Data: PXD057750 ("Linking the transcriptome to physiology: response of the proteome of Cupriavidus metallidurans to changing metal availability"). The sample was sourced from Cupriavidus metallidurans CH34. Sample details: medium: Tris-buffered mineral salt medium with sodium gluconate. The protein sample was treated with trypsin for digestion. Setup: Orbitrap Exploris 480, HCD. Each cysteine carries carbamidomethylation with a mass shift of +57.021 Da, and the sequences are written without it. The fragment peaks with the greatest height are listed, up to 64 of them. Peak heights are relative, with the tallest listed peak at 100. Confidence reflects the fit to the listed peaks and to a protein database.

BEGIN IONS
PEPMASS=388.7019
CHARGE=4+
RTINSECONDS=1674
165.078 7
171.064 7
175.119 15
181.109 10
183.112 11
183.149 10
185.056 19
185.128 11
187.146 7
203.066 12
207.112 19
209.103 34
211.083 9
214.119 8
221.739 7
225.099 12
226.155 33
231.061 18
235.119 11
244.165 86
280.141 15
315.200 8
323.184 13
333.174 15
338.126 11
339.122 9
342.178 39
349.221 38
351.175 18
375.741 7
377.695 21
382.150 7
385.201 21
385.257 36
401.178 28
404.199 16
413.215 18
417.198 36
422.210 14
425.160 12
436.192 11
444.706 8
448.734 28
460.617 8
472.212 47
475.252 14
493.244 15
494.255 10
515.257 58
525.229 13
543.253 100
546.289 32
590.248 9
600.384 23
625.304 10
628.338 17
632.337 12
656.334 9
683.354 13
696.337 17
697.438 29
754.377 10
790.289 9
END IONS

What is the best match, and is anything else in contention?
1) ERDAAIAAAHAAAGQ[Deamidated]K - 0.95

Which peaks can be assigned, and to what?
214.119 (int AAA), 280.141 (int AAH), 333.174 (y3), 342.178 (y7(2+)), 351.175 (int AAAH), 377.695 (y8(2+)), 401.178 (b3), 413.215 (y9(2+)), 448.734 (y10(2+)), 472.212 (b4), 475.252 (y5), 515.257 (a5), 543.253 (b5), 546.289 (y6), 628.338 (a6), 656.334 (b6), 683.354 (y7)

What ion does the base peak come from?
The peak at m/z 543.253 belongs to b5, i.e. the first 5 residues (ERDAA), charge 1+.

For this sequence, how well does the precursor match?
The computed m/z is 388.7023; the error is therefore -1.0 ppm.

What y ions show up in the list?
y3, y5, y6, y7, y8, y9 and y10.

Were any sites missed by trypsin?
Yes; the enzyme missed 1, after R2.